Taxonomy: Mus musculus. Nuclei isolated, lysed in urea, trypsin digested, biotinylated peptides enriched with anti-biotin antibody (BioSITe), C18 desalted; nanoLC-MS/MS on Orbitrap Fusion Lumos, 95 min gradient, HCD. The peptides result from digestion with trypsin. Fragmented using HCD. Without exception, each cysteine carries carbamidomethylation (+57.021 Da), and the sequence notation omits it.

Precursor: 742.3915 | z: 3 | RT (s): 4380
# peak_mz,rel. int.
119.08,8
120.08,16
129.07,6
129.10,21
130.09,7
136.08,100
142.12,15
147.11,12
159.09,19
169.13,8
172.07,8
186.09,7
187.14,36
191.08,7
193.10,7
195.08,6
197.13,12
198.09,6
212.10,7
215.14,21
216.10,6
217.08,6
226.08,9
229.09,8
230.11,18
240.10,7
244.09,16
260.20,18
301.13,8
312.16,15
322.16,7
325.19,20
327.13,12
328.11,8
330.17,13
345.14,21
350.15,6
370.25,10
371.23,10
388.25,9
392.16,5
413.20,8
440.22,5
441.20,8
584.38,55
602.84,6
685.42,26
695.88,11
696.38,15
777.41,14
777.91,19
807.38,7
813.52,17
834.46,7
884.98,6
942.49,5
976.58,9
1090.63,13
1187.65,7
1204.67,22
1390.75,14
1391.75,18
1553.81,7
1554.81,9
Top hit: ITQDTLYWNNYKTPVQIK
Reliability: confident
Close rivals: -
Modified residues: none; Share of listed intensity explained: 83%; Bond coverage: 12 of 17; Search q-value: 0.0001; Species: Mus musculus; Observed mass: 2224.153 Da; Order taken from the database: I1-T2, Q3-L6, P14-V15
Peak assignments: 129.10 is y1-H2O+ | 130.09 is y1-NH3+ | 136.08 is Y immonium | 147.11 is y1+ | 159.09 is W immonium | 187.14 is a2+ | 197.13 is b2-H2O+ | 212.10 is internal-TQ-H2O | 215.14 is b2+ | 216.10 is internal-QD-CO | 217.08 is internal-DT | 229.09 is internal-NN | 230.11 is internal-TQ | 244.09 is internal-QD | 260.20 is y2+ | 301.13 is internal-WN | 312.16 is internal-DTL-H2O | 322.16 is internal-YW-CO | 325.19 is b3-H2O+ | 327.13 is internal-TQD-H2O | 330.17 is internal-DTL | 345.14 is internal-TQD | 350.15 is internal-YW | 370.25 is y3-H2O+ | 371.23 is y3-NH3+ | 388.25 is y3+ | 392.16 is internal-NNY | 440.22 is b4-H2O+ | 441.20 is b4-NH3+ | 584.38 is y5+ | 602.84 is y10++ | 685.42 is y6+ | 695.88 is y11++ | 696.38 is y11++ M+1 | 777.41 is y12++ | 777.91 is y12++ M+1 | 813.52 is y7+ | 976.58 is y8+ | 1090.63 is y9+ | 1187.65 is y10-NH3+ | 1204.67 is y10+ | 1390.75 is y11+ | 1391.75 is y11+ M+1 | 1553.81 is y12+ | 1554.81 is y12+ M+1